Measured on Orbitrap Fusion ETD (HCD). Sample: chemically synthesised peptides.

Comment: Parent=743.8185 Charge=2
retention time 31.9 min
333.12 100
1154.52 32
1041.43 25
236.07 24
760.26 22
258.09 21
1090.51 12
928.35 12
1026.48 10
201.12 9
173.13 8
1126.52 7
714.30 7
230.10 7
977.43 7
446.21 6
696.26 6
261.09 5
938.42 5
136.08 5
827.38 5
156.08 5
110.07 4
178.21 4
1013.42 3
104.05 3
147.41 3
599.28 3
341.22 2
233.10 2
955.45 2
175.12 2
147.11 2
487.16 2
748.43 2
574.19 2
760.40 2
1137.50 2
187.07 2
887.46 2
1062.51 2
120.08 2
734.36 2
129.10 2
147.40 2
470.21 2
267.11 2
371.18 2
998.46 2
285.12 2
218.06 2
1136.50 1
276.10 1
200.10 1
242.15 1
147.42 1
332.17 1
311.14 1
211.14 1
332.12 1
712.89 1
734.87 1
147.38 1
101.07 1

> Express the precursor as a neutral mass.
It is 1485.622 Da, since (m/z − 1.00728) × 2 gives that value.

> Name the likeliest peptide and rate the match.
M(ox)DSHSGEPALLPC(cam)G (very high, 99%)

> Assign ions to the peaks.
ion	m/z
immonium M	104.05
immonium H	110.07
internal GE	187.07
internal LP	211.14
y2-H2O	218.06
internal PC(cam)-CO	230.10
y2	236.07
internal PC(cam)	258.09
y3	333.12
internal LPC(cam)	371.18
y4	446.21
b4	487.16
b5	574.19
b7-CH4SO	696.26
b7	760.26
b9	928.35
b10-CH4SO	977.43
b10	1041.43
b11-CH4SO	1090.51
a11	1126.52
b11-H2O	1136.50
b11-H2O isotope	1137.50
b11	1154.52